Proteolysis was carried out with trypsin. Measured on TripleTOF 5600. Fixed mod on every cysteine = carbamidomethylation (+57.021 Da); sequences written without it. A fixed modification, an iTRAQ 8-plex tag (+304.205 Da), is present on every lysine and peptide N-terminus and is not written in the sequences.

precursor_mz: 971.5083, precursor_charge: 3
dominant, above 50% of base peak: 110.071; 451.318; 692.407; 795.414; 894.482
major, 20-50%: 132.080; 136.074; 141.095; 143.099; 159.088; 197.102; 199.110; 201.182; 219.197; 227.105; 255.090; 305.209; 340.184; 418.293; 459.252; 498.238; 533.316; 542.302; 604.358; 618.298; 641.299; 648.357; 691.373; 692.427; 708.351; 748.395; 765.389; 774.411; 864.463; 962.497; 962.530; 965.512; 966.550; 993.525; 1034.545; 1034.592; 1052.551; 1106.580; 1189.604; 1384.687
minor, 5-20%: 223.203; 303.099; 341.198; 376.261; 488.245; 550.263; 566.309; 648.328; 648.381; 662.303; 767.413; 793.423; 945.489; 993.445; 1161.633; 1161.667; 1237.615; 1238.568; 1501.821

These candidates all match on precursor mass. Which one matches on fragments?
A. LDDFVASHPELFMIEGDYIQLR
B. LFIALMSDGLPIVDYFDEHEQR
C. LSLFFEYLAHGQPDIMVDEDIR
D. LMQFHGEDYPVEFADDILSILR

Best fit: A
Series b and y, matched ions: 14 for A, 1 for B, 1 for C and 1 for D.

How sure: 0.99
Assignments: immonium H at 110.071 | b4 at 795.414 | b5 at 894.482 | y5 at 692.407 | y11 at 1384.687 | b7-H2O at 1034.545 | y7 at 864.463 | b7 at 1052.551 | b1 at 418.293 | b3 at 648.357 | b6 at 965.512 | b2 at 533.316 | immonium Y at 136.074 | y9 at 1106.580 | internal PEL at 340.184 | cleaved tag at 305.209 | b10^2+ at 708.351 | b8 at 1189.604 | y8-H2O^2+ at 488.245 | y10 at 1237.615